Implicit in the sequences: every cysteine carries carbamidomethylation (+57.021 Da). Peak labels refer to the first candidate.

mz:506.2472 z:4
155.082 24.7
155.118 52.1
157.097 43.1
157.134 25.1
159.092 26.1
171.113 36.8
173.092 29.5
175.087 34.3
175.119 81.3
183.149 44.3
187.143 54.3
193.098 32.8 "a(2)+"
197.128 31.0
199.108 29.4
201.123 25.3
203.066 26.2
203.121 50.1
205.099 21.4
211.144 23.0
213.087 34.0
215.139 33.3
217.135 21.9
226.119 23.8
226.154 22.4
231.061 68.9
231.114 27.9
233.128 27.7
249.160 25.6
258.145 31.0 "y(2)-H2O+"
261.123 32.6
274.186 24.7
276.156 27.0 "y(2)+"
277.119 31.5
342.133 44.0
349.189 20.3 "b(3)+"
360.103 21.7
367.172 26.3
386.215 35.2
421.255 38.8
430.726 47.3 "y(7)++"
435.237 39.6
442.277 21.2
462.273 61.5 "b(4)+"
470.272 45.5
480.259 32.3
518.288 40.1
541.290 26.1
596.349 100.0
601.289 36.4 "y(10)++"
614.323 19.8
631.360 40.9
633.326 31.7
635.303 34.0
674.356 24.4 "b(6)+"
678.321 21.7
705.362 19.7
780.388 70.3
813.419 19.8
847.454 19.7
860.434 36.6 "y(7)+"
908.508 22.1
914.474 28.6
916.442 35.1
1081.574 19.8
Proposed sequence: GYKIPDFPEDPKTEEEK
Estimated probability: 90%
Mods: none | Formula: C91H136N20O32 | Theoretical neutral mass: 2020.9630 Da | Precursor error: -1.6 ppm | Cleavages seen: 6 of 16 | Protein's organism: Cupriavidus metallidurans | Neutral mass: 2020.960 Da | Residues whose order the peaks leave open: G1-K3, P5-D6, P8-D10, P11-E15, E16-K17

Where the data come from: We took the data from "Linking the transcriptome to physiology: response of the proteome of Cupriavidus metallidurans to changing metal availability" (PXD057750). Source species: Cupriavidus metallidurans CH34. Sample details: medium: Tris-buffered mineral salt medium with sodium gluconate. Enzymatic digestion was performed using trypsin. Fragmentation: HCD; instrument: Orbitrap Exploris 480.